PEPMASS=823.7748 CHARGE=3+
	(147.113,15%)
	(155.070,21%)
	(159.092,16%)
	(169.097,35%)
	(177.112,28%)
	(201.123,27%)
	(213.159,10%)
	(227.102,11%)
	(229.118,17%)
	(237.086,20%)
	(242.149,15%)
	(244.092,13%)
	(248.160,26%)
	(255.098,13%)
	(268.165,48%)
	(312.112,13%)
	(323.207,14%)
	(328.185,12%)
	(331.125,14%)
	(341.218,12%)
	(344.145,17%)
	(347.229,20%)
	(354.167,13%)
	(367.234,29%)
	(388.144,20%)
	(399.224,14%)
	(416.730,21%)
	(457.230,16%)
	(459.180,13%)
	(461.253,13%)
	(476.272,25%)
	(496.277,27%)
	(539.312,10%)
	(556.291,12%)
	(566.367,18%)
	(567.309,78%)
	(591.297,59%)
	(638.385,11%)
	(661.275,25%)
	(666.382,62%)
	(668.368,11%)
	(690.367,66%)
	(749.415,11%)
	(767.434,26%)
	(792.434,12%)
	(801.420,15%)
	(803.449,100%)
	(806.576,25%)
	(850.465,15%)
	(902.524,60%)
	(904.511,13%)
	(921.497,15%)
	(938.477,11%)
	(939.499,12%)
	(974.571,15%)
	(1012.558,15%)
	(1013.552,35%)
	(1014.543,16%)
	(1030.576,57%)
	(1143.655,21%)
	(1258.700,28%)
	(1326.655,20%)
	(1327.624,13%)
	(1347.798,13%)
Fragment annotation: y1 at 147.11; y2 at 248.16; y3 at 347.23; y4 at 476.27; y5 at 591.30; y6 at 690.37; y7 at 803.45; y8 at 902.52; y9 at 1030.58; y10 at 1143.66; y11 at 1258.70; y15^2+ at 801.42; b2 at 169.10; b3 at 268.17; b4 at 367.23; b5 at 496.28; b6 at 567.31; b7 at 666.38; b8 at 767.43; b14 at 1326.66; y9-H2O at 1012.56; y9-NH3 at 1013.55; b8-H2O at 749.42; b9-H2O at 850.47; b10-H2O at 921.50; a7 at 638.39; internal VT at 201.12; internal VL at 213.16; internal VE at 229.12; internal IQ at 242.15; internal QD at 244.09; internal VVE at 328.19; internal SQD at 331.13; internal IQV at 341.22; internal VDE at 344.15; internal GSQD at 388.14; internal AVVE at 399.22; internal LVDE at 457.23
Candidates:
#1 PAVVEAVTTAGSQDIQVLVDEVTK 99%
PTMs: none; Monoisotopic mass: 2468.3010 Da; Precursor error: +0.6 ppm; Bonds covered: 19 of 23; Protein's organism: Rattus norvegicus

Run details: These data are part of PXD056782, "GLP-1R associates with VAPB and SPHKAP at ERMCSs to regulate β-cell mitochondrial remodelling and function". Sample species: Rattus norvegicus. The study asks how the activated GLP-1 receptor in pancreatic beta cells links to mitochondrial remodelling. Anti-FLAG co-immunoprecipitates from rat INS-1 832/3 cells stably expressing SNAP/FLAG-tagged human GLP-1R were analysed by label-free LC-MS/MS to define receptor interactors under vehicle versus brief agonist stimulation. Sample details: material: beta cell line (insulinoma cells); extract: anti-FLAG co-immunoprecipitate, on-bead tryptic digest. Proteins were proteolysed with trypsin. Tandem mass spectra were obtained on Q Exactive by means of HCD fragmentation.